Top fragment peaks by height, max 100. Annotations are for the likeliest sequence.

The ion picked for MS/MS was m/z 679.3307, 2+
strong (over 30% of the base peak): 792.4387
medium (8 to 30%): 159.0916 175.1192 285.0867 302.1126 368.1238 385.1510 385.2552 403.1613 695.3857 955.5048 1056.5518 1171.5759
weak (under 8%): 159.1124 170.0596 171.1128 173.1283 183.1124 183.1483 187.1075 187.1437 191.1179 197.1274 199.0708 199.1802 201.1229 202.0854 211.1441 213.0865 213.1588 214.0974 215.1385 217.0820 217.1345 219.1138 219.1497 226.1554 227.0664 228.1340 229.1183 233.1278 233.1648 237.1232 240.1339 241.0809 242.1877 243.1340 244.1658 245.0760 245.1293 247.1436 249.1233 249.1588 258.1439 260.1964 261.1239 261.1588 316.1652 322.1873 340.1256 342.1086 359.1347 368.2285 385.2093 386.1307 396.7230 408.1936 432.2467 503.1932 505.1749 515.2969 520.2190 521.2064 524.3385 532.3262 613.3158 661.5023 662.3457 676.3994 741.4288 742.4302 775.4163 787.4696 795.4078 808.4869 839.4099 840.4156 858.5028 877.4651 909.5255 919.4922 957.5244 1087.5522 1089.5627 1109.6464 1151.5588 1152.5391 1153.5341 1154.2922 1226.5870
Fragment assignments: 175.1192 = y1 +R, 385.2552 = y3 +PL, 532.3262 = y4 +F, 695.3857 = y5 +Y, 792.4387 = y6 +P, 396.7230 = y6^2, 955.5048 = y7 +Y, 1056.5518 = y8 +T, 1171.5759 = y9 +D, 302.1126 = b2 +WD, 403.1613 = b3 +T, 368.2285 = y3-NH3, 515.2969 = y4-NH3, 775.4163 = y6-NH3, 385.1510 = b3-H2O, 183.1483 = internal PL-CO, 199.0708 = internal DT-H2O, 211.1441 = internal PL, 217.0820 = internal DT, 217.1345 = internal FP-CO, 233.1278 = internal YP-CO, 245.1293 = internal FP, 261.1239 = internal YP, 408.1936 = internal PYF, 159.0916 = Imm-W
Rank 1: WDTYPYFPLR
Conf.: confident, 99%
Modifications: none; Matched intensity: 57%; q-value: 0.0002; Species: Aquifex aeolicus; Neutral mass: 1356.647 Da; Residues whose order the peaks leave open: P8-L9

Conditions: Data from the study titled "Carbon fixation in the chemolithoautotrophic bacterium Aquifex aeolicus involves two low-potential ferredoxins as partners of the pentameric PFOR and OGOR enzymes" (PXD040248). In terms of species, the sample is from Aquifex aeolicus. Sample conditions: strain: VF5; material: cells; medium: SME mineral medium with thiosulfate under H2/CO2; time: late exponential phase; extract: total protein extract (5% SDS), S-Trap digestion. The digest was prepared with trypsin. Fragment spectra were generated by HCD and measured on Q Exactive.